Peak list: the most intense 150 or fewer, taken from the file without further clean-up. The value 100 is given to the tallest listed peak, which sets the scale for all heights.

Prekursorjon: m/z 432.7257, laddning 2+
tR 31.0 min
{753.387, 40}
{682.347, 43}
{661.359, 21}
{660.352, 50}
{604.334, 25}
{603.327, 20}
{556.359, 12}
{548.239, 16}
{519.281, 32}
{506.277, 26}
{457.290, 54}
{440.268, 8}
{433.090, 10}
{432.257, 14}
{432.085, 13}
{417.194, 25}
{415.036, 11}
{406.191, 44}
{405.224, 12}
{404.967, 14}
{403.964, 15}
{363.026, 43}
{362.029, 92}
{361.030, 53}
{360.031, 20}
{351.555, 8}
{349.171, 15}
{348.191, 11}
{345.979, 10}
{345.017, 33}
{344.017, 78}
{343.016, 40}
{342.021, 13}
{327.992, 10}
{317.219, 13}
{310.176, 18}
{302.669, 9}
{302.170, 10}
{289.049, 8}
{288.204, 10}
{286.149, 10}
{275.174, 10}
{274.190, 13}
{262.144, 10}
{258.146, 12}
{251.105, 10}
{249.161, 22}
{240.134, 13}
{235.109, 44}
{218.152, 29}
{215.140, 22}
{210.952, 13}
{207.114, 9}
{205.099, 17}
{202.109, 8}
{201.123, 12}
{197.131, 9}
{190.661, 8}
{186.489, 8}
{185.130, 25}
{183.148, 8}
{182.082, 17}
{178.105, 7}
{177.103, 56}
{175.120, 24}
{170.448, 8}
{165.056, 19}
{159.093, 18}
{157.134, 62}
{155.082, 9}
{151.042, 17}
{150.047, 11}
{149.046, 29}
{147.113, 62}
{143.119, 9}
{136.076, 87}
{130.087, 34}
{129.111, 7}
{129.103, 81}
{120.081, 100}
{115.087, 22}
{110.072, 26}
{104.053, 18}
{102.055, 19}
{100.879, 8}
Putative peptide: GFGPTMVR
Match confidence: near certain, 99%
Other possibilities: none in contention
Modifications: none
Mass error: +5.2 ppm
Intensity explained: 18%
Protein match: Carrier protein YMC2, mitochondrial (YMC2, P38087)
Residues: 300-307
Species: Saccharomyces cerevisiae
Neutral mass: 863.437 Da
Stretches of unproven order: G1-F2
Interpreted peaks:
104.053  M immonium
120.081  F immonium
175.120  y1
177.103  a2
178.105  a2 isotope
205.099  b2
274.190  y2
302.170  y5²⁺
405.224  y3
506.277  y4
603.327  y5
660.352  y6
661.359  y6 isotope

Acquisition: This one is from Saccharomyces cerevisiae. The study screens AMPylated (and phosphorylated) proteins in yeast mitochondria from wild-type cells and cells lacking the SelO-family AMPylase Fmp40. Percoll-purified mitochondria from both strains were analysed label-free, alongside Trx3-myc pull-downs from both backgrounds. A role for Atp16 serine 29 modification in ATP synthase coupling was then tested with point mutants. Conditions of this sample: material: mitochondria; genotype: wild type; method: Orbitrap Exploris 480, DDA positive mode. Protease used: trypsin. Frag. method: HCD.